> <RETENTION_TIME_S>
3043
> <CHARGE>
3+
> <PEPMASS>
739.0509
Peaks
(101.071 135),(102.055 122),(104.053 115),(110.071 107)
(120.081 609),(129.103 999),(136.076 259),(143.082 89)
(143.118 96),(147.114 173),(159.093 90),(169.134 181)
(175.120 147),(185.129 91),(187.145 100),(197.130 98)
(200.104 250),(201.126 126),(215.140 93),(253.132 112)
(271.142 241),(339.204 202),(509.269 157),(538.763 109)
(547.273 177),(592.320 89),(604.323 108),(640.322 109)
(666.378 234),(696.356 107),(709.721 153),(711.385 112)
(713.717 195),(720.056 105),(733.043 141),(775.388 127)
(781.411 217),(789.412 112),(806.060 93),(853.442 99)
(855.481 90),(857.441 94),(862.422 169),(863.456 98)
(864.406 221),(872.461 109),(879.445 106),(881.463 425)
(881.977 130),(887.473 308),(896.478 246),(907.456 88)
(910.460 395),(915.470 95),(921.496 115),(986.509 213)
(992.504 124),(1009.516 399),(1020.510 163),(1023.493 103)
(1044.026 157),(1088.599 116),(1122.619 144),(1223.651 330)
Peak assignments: y1 +K = 147.114; y6 = 666.378; y7 +D = 781.411; y8 +E = 910.460; y9 +V = 1009.516; y10 +L = 1122.619; y11 +T = 1223.651; y17++ = 986.509; y18++ +D = 1044.026; y18+++ = 696.356; b7 = 864.406; b8 +K = 992.504; b9++ +T = 547.273; b13++ = 775.388; y1-H2O = 129.103; y4-NH3++ = 215.140; b9-NH3++ = 538.763; parent-H2O+++ = 733.043; imm(E) = 102.055; imm(M) = 104.053; imm(F) = 120.081; imm(Y) = 136.076
Putative IDs:
1. KDMFDNLKTLVEDYGSLVK - 0.99
Formula: C99H159N23O32S
Theoretical neutral mass: 2214.1242 Da
Explained intensity: 48%
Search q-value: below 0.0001
Taxon: Methanococcus maripaludis
Neutral mass: 2214.131 Da
Order taken from the database: M3-L7, Y14-V18

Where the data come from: Species listed for the study: Nitratidesulfovibrio vulgaris str. Hildenborough and Methanococcus maripaludis S2. The sample: material: whole cells; medium: CCMA medium, anaerobic, 37 °C; time: stationary phase. For digestion, trypsin was used. Acquisition details: instrument Orbitrap Exploris 480, fragmentation HCD.